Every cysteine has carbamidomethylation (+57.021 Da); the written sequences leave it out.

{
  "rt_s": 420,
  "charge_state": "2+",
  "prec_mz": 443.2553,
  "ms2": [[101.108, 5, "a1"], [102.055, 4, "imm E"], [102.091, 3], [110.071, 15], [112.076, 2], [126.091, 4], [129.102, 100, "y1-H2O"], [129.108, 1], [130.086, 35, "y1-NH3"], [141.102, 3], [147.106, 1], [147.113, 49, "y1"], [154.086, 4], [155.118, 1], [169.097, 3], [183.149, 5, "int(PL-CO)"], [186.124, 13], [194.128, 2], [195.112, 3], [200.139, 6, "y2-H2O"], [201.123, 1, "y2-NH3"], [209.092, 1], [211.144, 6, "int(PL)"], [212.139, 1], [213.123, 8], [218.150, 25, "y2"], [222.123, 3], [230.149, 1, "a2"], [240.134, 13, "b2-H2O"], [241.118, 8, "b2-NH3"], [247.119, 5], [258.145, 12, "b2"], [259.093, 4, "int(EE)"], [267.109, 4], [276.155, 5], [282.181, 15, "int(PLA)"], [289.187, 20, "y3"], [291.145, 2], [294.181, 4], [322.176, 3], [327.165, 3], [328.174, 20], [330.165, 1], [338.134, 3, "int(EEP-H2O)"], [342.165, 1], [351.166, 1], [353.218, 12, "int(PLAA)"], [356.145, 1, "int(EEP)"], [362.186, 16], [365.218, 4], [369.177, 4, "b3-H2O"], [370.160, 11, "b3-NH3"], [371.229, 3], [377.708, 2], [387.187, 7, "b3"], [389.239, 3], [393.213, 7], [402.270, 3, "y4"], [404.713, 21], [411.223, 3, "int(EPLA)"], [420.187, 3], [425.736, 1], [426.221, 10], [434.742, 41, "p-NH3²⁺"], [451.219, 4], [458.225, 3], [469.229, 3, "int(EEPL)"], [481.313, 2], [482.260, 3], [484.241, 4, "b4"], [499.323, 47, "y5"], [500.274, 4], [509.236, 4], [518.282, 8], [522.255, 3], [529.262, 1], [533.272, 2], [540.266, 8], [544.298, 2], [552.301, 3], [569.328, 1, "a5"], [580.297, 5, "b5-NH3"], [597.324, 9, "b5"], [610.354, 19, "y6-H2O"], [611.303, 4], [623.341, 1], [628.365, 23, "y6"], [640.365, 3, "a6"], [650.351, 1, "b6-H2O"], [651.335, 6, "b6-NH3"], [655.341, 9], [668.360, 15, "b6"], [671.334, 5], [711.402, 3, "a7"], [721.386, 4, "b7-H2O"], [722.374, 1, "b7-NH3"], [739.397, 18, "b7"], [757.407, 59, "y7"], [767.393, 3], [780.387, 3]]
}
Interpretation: KEEPLAAK (prob. 99%)
Modifications: none
Formula: C39H68N10O13
Calculated monoisotopic mass: 884.4967 Da
Bond coverage: 7 of 7
Observed mass: 884.496 Da
Residues whose order the peaks leave open: none

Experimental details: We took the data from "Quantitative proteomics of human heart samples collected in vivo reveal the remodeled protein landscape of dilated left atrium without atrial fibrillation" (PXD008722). The material is from Homo sapiens. Sample details: material: right atrium biopsy; clinical group: mitral valve regurgitation; fraction: 5. Peptides were generated by digestion with trypsin. Setup: Q Exactive, HCD.